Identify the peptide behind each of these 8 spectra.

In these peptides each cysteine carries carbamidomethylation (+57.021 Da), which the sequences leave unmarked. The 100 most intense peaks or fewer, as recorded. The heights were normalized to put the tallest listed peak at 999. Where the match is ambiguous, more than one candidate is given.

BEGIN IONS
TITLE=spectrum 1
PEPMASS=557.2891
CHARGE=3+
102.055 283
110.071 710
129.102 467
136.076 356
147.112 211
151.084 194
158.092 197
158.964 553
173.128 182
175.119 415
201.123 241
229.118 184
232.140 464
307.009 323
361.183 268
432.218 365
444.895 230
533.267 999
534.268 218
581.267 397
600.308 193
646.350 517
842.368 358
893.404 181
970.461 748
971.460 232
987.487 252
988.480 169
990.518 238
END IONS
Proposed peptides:
* VESQHVGSSILTAEGR: 99%
Ion assignments: y1 (175.12); y2 (232.14); y3 (361.18); y4 (432.22); y5 (533.27); y6 (646.35); y10 (990.52); b2 (229.12); b5 (581.27); y1-NH3 (158.09); b9-H2O (893.40); a2 (201.12); imm E (102.06); imm H (110.07); y5 13C (534.27)

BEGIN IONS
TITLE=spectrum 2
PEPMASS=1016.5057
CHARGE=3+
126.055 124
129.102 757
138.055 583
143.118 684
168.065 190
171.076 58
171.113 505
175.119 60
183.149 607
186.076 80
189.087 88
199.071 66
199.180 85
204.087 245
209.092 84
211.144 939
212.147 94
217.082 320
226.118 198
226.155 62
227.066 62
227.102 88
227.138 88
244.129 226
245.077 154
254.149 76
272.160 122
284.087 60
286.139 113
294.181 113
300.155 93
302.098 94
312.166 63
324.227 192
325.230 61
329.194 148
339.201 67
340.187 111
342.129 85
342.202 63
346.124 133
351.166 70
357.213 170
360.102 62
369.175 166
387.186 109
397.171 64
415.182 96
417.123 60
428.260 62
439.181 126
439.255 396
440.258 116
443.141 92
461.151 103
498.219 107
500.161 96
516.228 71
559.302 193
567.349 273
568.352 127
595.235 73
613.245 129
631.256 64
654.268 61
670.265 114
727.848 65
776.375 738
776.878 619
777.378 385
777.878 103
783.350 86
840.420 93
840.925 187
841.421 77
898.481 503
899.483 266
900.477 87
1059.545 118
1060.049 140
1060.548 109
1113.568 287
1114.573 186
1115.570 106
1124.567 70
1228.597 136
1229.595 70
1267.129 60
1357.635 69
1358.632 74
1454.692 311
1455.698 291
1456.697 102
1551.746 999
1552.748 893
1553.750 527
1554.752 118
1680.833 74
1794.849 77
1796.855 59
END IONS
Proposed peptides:
* GLTDEDGLEPIIDKPPEDSQPLEMVGPR: 90%
Ion assignments: y1 (175.12); y3 (329.19); y4 (428.26); y5 (559.30); y8 (898.48); y10 (1113.57); y11 (1228.60); y12 (1357.64); y13 (1454.69); y13++ (727.85); y14 (1551.75); y14++ (776.38); y15++ (840.42); y16 (1794.85); y19++ (1059.55); b2 (171.11); b3 (272.16); b4 (387.19); b5 (516.23); b6 (631.26); y3-NH3 (312.17); b3-H2O (254.15); b4-H2O (369.18); b5-H2O (498.22); b6-H2O (613.25); b7-H2O (670.27); b8-H2O (783.35); a2 (143.12); PI-CO internal (183.15); TD-CO internal (189.09); TD-H2O internal (199.07); EP-H2O internal (209.09); PI internal (211.14); TD internal (217.08); QP internal (226.12); KP internal (226.16); DE-H2O internal (227.07); EP internal (227.10); DK internal (244.13); DE internal (245.08); EDG-H2O internal (284.09); DGL internal (286.14); GLE internal (300.16); EDG internal (302.10); PII internal (324.23); QPL internal (339.20); LEP internal (340.19); PED internal (342.13); IID internal (342.20); TDE internal (346.12); IDK internal (357.21); DED internal (360.10); EDGL internal (415.18); DEDG internal (417.12); PPED internal (439.18); PIID internal (439.26); TDED internal (461.15); PIIDK internal (567.35); PPEDSQ internal (654.27); PI internal 13C (212.15); PII internal 13C (325.23); PIID internal 13C (440.26); PIIDK internal 13C (568.35); y14++ 13C (776.88); y14++ 13C2 (777.38); y14++ 13C3 (777.88); y15++ 13C (840.93); y15++ 13C2 (841.42); y8 13C (899.48); y19++ 13C (1060.05); y19++ 13C2 (1060.55); y10 13C (1114.57); y10 13C2 (1115.57); y11 13C (1229.60); y12 13C (1358.63); y13 13C (1455.70); y13 13C2 (1456.70); y14 13C (1552.75); y14 13C2 (1553.75); y14 13C3 (1554.75)

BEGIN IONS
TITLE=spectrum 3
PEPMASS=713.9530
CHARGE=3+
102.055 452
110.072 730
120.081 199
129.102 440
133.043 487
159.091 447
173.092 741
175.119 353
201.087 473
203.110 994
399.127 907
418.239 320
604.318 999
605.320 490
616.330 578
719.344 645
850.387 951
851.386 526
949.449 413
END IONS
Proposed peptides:
* DGTTCHCQCAVMDWATAR: 90%
Ion assignments: y1 (175.12); y4 (418.24); y5 (604.32); y6 (719.34); y7 (850.39); y8 (949.45); AT internal (173.09); imm H (110.07); imm C(cam) (133.04); imm W (159.09); y5 13C (605.32); y7 13C (851.39)

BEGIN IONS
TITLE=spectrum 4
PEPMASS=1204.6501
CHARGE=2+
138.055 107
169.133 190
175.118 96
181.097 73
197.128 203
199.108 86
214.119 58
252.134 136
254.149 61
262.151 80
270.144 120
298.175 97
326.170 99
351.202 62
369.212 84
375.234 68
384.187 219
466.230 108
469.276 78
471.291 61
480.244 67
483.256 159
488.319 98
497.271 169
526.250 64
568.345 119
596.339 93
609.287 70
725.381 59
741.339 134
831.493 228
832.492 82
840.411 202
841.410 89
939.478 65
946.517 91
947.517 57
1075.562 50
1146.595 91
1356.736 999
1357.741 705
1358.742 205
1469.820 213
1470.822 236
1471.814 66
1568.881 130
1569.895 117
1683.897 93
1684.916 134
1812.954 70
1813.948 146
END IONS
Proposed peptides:
* VPTANLEDVLPLAEDLTEILSR: 99%
Ion assignments: y1 (175.12); y2 (262.15); y3 (375.23); y4 (488.32); y7 (831.49); y8 (946.52); y9 (1075.56); y10 (1146.60); y12 (1356.74); y13 (1469.82); y14 (1568.88); y16 (1812.95); b2 (197.13); b3 (298.18); b4 (369.21); b5 (483.26); b6 (596.34); b7 (725.38); b8 (840.41); b9 (939.48); y4-NH3 (471.29); b4-H2O (351.20); b5-NH3 (466.23); a2 (169.13); a6 (568.35); PT-H2O internal (181.10); PT internal (199.11); PTA-H2O internal (252.13); PTA internal (270.14); PTAN internal (384.19); PTANL internal (497.27); PLAED internal (526.25); y7 13C (832.49); b8 13C (841.41); y8 13C (947.52); y12 13C (1357.74); y12 13C2 (1358.74); y13 13C (1470.82); y13 13C2 (1471.81); y14 13C (1569.90); y16 13C (1813.95)

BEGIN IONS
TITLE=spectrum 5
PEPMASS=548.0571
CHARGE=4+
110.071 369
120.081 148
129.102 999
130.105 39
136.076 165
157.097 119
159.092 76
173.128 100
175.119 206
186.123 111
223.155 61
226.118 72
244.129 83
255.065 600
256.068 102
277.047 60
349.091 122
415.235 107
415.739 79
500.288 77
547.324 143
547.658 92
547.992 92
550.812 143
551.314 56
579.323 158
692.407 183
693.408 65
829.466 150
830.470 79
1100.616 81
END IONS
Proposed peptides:
* GVSLKDYLNVTAVHLFKER: 90%
Ion assignments: y1 (175.12); y4 (579.32); y5 (692.41); y6 (829.47); y6++ (415.24); y8++ (500.29); y9 (1100.62); y9++ (550.81); b2 (157.10); b3 (244.13); b3-H2O (226.12); a2 (129.10); imm H (110.07); imm F (120.08); imm Y (136.08); a2 13C (130.11); y6++ 13C (415.74); y9++ 13C (551.31); y5 13C (693.41); y6 13C (830.47)

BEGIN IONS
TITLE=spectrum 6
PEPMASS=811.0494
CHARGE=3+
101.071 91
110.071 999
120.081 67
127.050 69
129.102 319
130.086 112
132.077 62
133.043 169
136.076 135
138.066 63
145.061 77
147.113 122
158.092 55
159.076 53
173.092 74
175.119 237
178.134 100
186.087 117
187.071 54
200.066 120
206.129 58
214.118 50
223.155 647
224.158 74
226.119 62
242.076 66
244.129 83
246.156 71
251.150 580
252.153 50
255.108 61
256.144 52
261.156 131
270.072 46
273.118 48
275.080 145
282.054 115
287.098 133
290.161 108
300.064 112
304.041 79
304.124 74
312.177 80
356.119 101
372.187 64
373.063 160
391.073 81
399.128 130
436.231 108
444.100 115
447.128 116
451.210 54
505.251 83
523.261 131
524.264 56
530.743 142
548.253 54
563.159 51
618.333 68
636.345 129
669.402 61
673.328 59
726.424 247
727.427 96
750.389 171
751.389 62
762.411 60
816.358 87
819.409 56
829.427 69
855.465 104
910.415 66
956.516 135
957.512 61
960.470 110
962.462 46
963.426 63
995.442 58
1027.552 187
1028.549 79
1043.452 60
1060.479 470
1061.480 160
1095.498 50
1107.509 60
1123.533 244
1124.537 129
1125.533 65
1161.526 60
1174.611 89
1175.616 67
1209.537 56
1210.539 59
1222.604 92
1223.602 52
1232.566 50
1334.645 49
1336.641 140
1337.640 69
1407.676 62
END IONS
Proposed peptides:
* HLGQSLNCNANVYMRPWENK: 99%
Ion assignments: y1 (147.11); y2 (261.16); y5 (673.33); y6 (829.43); y7 (960.47); y8 (1123.53); y9 (1222.60); y10 (1336.64); y11 (1407.68); b2 (251.15); b4 (436.23); b5 (523.26); b6 (636.35); b7 (750.39); b8 (910.42); b10 (1095.50); b10++ (548.25); b11 (1209.54); y1-H2O (129.10); y1-NH3 (130.09); y2-NH3 (244.13); y3-H2O (372.19); b3-H2O (290.16); b5-H2O (505.25); b6-H2O (618.33); a2 (223.16); GQ-CO internal (158.09); GQ internal (186.09); NV internal (214.12); GQS-H2O internal (255.11); GQS internal (273.12); NC internal (275.08); YMR internal (451.21); imm Q (101.07); imm H (110.07); imm C(cam) (133.04); imm Y (136.08); a2 13C (224.16); b2 13C (252.15); b5 13C (524.26); b7 13C (751.39); y8 13C (1124.54); y8 13C2 (1125.53); b11 13C (1210.54); y9 13C (1223.60); y10 13C (1337.64)

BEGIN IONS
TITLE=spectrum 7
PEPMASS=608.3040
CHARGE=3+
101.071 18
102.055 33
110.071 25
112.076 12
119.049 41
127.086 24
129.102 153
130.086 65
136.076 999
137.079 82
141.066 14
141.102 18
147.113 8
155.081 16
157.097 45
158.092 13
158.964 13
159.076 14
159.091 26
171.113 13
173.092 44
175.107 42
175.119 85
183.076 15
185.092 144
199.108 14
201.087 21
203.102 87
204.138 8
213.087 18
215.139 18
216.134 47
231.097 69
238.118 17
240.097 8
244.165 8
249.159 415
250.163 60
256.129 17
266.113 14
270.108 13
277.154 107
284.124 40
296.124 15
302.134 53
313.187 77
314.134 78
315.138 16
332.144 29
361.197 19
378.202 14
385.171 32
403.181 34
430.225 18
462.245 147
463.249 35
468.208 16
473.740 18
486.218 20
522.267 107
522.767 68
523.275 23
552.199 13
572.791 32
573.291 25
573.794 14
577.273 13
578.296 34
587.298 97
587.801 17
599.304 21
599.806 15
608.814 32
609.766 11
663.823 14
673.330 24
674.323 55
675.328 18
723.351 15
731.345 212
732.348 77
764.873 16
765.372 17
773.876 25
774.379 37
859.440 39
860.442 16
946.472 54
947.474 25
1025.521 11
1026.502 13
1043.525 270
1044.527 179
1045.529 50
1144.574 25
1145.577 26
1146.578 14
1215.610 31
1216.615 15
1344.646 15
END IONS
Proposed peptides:
* YLTTEATPSKGPDTWR: 99%
Ion assignments: y1 (175.12); y2 (361.20); y3 (462.25); y4 (577.27); y5 (674.32); y6 (731.35); y7 (859.44); y7++ (430.23); y8 (946.47); y8++ (473.74); y9 (1043.53); y9++ (522.27); y10 (1144.57); y10++ (572.79); y11 (1215.61); y12 (1344.65); y13++ (723.35); y14++ (773.88); b2 (277.15); b3 (378.20); y1-NH3 (158.09); y9-H2O (1025.52); y9-NH3 (1026.50); y11-H2O++ (599.30); y12-H2O++ (663.82); y14-H2O++ (764.87); a2 (249.16); GP-CO internal (127.09); GP internal (155.08); PS-CO internal (157.10); TP-CO internal (171.11); AT internal (173.09); TT-CO internal (175.11); EA-H2O internal (183.08); PS internal (185.09); TP internal (199.11); EA internal (201.09); TT internal (203.10); PD internal (213.09); LT internal (215.14); SK internal (216.13); TE internal (231.10); GPD internal (270.11); TEA-H2O internal (284.12); PDT-H2O internal (296.12); TEA internal (302.13); PSK internal (313.19); PDT internal (314.13); TTE internal (332.14); TTEA internal (403.18); imm E (102.06); imm Y (136.08); imm W (159.09); imm Y 13C (137.08); a2 13C (250.16); PDT internal 13C (315.14); y3 13C (463.25); y9++ 13C (522.77); y10++ 13C (573.29); y10++ 13C2 (573.79); y11-H2O++ 13C (599.81); y5 13C (675.33); y6 13C (732.35); y14-H2O++ 13C (765.37); y14++ 13C (774.38); y7 13C (860.44); y8 13C (947.47); y9 13C (1044.53); y9 13C2 (1045.53); y10 13C (1145.58); y10 13C2 (1146.58); y11 13C (1216.62)

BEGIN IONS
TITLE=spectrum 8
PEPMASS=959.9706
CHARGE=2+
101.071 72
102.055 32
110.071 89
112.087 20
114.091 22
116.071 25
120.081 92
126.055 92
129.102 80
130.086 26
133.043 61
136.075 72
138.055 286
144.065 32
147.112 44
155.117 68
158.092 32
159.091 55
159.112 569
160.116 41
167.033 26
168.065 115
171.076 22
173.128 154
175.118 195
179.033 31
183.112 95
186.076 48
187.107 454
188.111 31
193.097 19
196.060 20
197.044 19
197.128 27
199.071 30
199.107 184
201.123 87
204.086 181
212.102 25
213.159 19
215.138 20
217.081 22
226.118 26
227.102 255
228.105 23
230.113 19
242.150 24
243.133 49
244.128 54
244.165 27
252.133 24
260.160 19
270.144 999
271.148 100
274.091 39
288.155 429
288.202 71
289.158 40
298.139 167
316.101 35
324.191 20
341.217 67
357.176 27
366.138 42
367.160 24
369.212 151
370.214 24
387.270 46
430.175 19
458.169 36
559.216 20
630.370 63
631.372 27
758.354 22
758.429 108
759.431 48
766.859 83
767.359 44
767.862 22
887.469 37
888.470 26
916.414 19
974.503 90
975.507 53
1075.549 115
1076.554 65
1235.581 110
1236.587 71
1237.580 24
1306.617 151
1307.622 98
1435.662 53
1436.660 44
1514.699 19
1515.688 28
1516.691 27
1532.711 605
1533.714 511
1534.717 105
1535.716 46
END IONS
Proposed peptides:
* SVTVPEACTSEQGWVLR: 99%
Ion assignments: y1 (175.12); y2 (288.20); y3 (387.27); y5 (630.37); y6 (758.43); y7 (887.47); y8 (974.50); y9 (1075.55); y10 (1235.58); y11 (1306.62); y12 (1435.66); y13 (1532.71); y13++ (766.86); b2 (187.11); b3 (288.16); y1-NH3 (158.09); y13-H2O (1514.70); y13-NH3 (1515.69); b3-H2O (270.14); b4-H2O (369.21); a2 (159.11); a3 (260.16); VT-CO internal (173.13); VT-H2O internal (183.11); VP internal (197.13); SE-H2O internal (199.07); PE-CO internal (199.11); VT internal (201.12); VL internal (213.16); SE internal (217.08); PE internal (227.10); PEA internal (298.14); PEAC internal (458.17); PEACT internal (559.22); imm Q (101.07); imm E (102.06); imm R-NH3 (112.09); imm C(cam) (133.04); imm W (159.09); a2 13C (160.12); b2 13C (188.11); PE internal 13C (228.11); b3-H2O 13C (271.15); b3 13C (289.16); b4-H2O 13C (370.21); y5 13C (631.37); y6 13C (759.43); y13++ 13C (767.36); y13++ 13C2 (767.86); y7 13C (888.47); y8 13C (975.51); y9 13C (1076.55); y10 13C (1236.59); y10 13C2 (1237.58); y11 13C (1307.62); y12 13C (1436.66); y13-NH3 13C (1516.69); y13 13C (1533.71); y13 13C2 (1534.72); y13 13C3 (1535.72)

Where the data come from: The specimen is from Rattus norvegicus. Proteins were subjected to digestion with trypsin.